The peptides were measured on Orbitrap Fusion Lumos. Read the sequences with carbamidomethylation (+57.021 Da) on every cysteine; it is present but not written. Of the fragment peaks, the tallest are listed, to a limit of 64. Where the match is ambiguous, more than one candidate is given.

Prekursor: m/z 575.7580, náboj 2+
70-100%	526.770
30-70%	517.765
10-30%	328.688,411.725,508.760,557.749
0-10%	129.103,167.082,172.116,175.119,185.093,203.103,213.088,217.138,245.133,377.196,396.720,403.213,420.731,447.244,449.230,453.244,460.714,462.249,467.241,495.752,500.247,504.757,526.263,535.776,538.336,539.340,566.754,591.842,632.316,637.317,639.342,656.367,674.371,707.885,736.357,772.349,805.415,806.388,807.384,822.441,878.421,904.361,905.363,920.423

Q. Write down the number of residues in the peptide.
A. 9 residues long.

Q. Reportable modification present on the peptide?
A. Yes - phosphorylation on S4.

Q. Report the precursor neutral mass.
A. M = (m/z − 1.00728) × 2 = 1149.501 Da.

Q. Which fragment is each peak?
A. 175.12 y1; 403.21 y3; 656.37 y5; 328.69 y5++; 920.42 y7; 460.71 y7++; 639.34 y5-NH3; 822.44 y7-H3PO4; 411.73 y7-H3PO4++; 462.25 y8-H3PO4++; 213.09 b2-H2O; 878.42 b8-H3PO4; 203.10 a2; 526.77 parent-H3PO4++; 566.75 parent-H2O++

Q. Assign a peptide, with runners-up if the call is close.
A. ETPS(+79.97)PRPMR, confident